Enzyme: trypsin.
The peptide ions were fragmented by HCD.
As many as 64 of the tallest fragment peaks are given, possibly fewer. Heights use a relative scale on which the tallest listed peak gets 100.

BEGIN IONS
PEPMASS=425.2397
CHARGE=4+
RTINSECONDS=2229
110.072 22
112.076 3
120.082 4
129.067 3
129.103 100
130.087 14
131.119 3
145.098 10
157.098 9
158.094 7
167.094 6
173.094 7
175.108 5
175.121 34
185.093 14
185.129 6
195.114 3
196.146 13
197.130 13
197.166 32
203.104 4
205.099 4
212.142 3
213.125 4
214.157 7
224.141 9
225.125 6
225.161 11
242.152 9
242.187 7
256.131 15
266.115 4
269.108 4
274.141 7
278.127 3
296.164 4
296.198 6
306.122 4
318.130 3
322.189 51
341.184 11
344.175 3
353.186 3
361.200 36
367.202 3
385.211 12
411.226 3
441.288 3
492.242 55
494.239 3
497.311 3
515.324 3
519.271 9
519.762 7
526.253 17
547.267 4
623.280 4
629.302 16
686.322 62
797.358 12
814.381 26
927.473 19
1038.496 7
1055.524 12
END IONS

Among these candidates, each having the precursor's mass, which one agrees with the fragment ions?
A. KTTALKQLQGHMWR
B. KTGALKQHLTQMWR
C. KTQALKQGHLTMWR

A (KTTALKQLQGHMWR). b and y ions matched to peaks: 9 for A, 3 for B and 3 for C.

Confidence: 99%
Ions assigned: 110.07 immonium H | 145.10 int TA-CO | 157.10 b3-H2O++ | 158.09 y1-NH3 | 173.09 int TA | 175.11 int TT-CO | 175.12 y1 | 185.09 int TT-H2O | 185.13 int AL | 203.10 int TT | 212.14 b2-H2O | 213.13 b2-NH3 | 214.16 int QL-CO | 242.15 int QL | 242.19 int LK | 256.13 int TTA-H2O | 269.11 int HM | 274.14 int TTA | 318.13 int MW | 344.18 y2-NH3 | 361.20 y2 | 385.21 b4-NH3 | 441.29 int ALKQ | 492.24 y3 | 497.31 b5-H2O | 515.32 b5 | 629.30 y4 | 686.32 y5 | 797.36 y6-NH3 | 814.38 y6 | 927.47 y7 | 1038.50 y8-NH3 | 1055.52 y8